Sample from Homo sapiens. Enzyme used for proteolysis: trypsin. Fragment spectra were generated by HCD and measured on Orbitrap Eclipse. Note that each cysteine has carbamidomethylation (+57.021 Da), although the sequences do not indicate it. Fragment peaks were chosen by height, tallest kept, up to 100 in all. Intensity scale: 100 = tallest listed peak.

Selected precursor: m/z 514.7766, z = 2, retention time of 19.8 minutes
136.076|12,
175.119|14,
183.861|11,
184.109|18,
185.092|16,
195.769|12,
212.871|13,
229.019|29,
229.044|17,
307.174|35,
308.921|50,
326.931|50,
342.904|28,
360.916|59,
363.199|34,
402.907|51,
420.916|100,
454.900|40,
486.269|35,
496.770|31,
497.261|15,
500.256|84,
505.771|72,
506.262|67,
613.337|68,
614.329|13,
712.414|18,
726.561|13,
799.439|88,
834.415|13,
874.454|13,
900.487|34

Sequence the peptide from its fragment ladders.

Since the precursor at m/z 514.7766 has charge 2+, its neutral mass is 1027.539 Da.

Reading from the C-terminal end, the y series starts at water plus a proton (19.018):
y1 175.119: +156.101 = R
y3 363.199: +188.080 = a mass that would fit G + M, or S + T
y4 500.256: +137.057 = H
y5 613.337: +113.081 = L/I
y6 712.414: +99.077 = V
y7 799.439: +87.025 = S
y8 900.487: +101.048 = T
MH+ - last y ion: 128.06 = Q

These singly charged ions give only part of the sequence: QTSVLH[gap 188.080]R. L is written for L/I.

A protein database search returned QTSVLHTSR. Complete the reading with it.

188.080 Da is TS, whose residues add up to 188.080.
The whole peptide comes to 1027.541 Da, against 1027.539 measured.

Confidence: very high, 99%
Fragment annotation:
799.439	y7
500.256	y4
505.771	prec-18^2+
613.337	y5
506.262	prec-17^2+
307.174	y5^2+
363.199	y3
900.487	y8
712.414	y6
175.119	y1